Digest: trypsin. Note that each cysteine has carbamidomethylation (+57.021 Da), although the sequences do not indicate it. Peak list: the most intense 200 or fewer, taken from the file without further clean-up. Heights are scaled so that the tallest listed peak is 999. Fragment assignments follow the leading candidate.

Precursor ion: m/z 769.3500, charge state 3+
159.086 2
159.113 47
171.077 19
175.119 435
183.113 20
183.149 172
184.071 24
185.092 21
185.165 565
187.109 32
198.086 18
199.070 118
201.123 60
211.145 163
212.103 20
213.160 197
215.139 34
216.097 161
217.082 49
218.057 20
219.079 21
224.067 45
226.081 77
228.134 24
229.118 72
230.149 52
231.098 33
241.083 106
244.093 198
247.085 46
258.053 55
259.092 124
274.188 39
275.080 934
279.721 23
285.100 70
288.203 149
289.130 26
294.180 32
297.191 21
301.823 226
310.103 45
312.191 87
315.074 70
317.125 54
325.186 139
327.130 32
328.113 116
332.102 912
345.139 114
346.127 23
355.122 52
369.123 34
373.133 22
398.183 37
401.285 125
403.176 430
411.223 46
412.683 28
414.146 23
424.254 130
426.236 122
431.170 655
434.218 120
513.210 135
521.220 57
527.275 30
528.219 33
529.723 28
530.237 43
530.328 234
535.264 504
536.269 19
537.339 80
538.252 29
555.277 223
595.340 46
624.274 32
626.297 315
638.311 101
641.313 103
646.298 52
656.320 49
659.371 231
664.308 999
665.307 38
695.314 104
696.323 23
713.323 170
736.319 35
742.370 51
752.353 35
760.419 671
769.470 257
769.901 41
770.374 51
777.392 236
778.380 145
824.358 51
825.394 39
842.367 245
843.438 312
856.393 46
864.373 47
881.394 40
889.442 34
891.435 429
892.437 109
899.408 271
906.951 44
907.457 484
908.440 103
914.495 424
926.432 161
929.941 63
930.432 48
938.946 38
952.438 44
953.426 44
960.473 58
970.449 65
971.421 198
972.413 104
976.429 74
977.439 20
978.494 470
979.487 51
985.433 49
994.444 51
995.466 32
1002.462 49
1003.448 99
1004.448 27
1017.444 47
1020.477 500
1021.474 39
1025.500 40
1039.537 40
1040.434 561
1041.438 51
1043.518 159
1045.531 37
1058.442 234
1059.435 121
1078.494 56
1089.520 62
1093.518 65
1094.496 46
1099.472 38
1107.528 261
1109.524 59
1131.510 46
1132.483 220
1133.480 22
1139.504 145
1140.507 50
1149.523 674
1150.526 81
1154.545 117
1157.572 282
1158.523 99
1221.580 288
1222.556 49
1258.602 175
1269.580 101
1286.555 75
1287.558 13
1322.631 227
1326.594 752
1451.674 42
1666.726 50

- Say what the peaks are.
  y1 (175.119), y2 (274.188), y3 (434.218), y4 (535.264), y5 (664.308), y6 (777.392), y7 (891.435), y8 (1020.477), y9 (1149.523), b2 (285.100), b3 (398.183), b4 (513.210), b5 (626.297), b6 (713.323), b7 (842.367), b8 (971.421), b9 (1058.442), b9++ (529.723), b11 (1286.555), y5-H2O (646.298), y8-H2O (1002.462), y8-NH3 (1003.448), y9-H2O (1131.510), y9-NH3 (1132.483), b6-H2O (695.314), b7-H2O (824.358), b7-H2O++ (412.683), b9-CH4SO (994.444), b9-H2O (1040.434), b10-CH4SO (1093.518), b10-H2O (1139.504), b11-CH4SO (1222.556), internal SEE-H2O (328.113), internal SEE (346.127), internal EEN-H2O (355.122), internal EEN (373.133), y4 isotope (536.269), y5 isotope (665.307), b6-H2O isotope (696.323), y7 isotope (892.437), y8-NH3 isotope (1004.448), y8 isotope (1021.474), b9-H2O isotope (1041.438), y9-NH3 isotope (1133.480), b10-H2O isotope (1140.507), y9 isotope (1150.526), b11 isotope (1287.558)

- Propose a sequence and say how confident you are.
  HM[+15.9949]IDLSEESVEENIETCVR, probability 0.95

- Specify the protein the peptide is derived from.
  Fructose-bisphosphate aldolase (SMACR_08213, A0A8S8ZDL3), residues 144 to 162.

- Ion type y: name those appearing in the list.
  y1, y2, y3, y4, y5, y6, y7, y8 and y9.